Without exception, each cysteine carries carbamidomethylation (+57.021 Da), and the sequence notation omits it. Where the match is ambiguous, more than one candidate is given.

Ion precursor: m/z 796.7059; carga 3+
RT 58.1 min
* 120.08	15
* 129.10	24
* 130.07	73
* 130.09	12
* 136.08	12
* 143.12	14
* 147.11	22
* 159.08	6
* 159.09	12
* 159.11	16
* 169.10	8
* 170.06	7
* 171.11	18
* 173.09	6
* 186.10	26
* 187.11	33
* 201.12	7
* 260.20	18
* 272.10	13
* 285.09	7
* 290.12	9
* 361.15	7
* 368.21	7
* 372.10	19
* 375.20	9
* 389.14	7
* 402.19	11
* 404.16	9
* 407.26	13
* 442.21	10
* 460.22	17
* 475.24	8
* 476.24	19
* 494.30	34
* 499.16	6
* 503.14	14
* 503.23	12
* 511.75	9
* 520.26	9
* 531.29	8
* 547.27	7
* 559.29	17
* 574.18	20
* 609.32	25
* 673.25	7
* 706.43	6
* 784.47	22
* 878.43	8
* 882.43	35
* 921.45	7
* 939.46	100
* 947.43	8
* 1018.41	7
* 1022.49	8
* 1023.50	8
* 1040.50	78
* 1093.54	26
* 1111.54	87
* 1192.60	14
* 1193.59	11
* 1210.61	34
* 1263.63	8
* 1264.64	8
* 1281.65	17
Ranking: {"VSCLGVTADGM[Oxidation]AVATGSWDSFLK": "probable, 90%"}
Theoretical neutral mass: 2387.1137 Da | Explained intensity: 65% | Bonds covered: 13 of 22 | From protein: Guanine nucleotide-binding protein G(I)/G(S)/G(T) subunit beta-3 (GNB3, P16520) | Observed mass: 2387.096 Da
Annotated peaks:
mz,ion
120.08,imm. F
129.10,y1-H2O+
130.09,y1-NH3+
143.12,LG-CO internal
147.11,y1+
159.08,TG internal
159.09,imm. W
159.11,a2+
169.10,b2-H2O+
171.11,LG internal
173.09,TA internal
187.11,b2+
201.12,VT internal
260.20,y2+
361.15,SCL internal
407.26,y3+
442.21,b4-H2O+
460.22,b4+
494.30,y4+
511.75,y9-H2O++
547.27,y10-H2O++
609.32,y5+
882.43,y7+
921.45,y8-H2O+
939.46,y8+
1022.49,y9-H2O+
1023.50,y9-H2O+ 13C
1040.50,y9+
1111.54,y10+
1192.60,y11-H2O+
1193.59,y11-NH3+
1210.61,y11+
1263.63,y12-H2O+
1264.64,y12-H2O+ 13C
1281.65,y12+

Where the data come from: Sample source (organism): Homo sapiens. Enzyme: trypsin. The fragments were produced by HCD.